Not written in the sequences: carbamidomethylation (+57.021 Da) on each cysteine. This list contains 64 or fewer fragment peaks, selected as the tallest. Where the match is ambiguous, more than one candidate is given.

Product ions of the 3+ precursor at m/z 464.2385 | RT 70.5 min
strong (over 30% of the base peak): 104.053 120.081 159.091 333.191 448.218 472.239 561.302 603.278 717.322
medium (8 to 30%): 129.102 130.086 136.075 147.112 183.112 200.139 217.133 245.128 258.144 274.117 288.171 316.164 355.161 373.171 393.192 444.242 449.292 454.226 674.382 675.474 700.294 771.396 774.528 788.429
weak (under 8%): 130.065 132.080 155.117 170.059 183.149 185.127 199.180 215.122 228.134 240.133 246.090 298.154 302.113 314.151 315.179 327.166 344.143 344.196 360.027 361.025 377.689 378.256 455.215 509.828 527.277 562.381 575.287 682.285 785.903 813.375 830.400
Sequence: KEDVMNILDWK
Conf.: 0.99
Mods: none
Chemical formula: C62H99N15O19S
Calculated monoisotopic mass: 1389.6962 Da
Explained intensity: 75%
From protein: Iron-responsive element-binding protein 2 (IREB2, P48200)
Position in protein: 60-70
Taxon: Homo sapiens
Measured neutral mass: 1389.694 Da
Order not shown by the fragments: K1-E2
Peak identities:
  104.053 M immonium
  129.102 y1-H2O
  130.086 y1-NH3
  147.112 y1
  159.091 W immonium
  200.139 internal NI-CO
  228.134 internal NI
  240.133 b2-H2O
  246.090 internal MN
  258.144 b2
  274.117 internal DW-CO
  302.113 internal DW
  315.179 y2-H2O
  316.164 y2-NH3
  333.191 y2
  344.143 internal EDV
  355.161 b3-H2O
  373.171 b3
  444.242 a4
  448.218 y3
  454.226 b4-H2O
  455.215 b4-NH3
  472.239 b4
  561.302 y4
  575.287 a5
  603.278 b5
  674.382 y5
  700.294 b6-NH3
  717.322 b6
  771.396 y6-NH3
  788.429 y6
  813.375 b7-NH3
  830.400 b7

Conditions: The sample was sourced from Homo sapiens. The sample: extract: whole proteome; method: triplex SILAC (light/medium/heavy), basic reversed-phase fractionation, Q Exactive; silac mix: light lenalidomide 1 uM, medium lenalidomide 10 uM, heavy DMSO; fraction: 10. The digesting enzyme was trypsin. How were the ions fragmented? By HCD.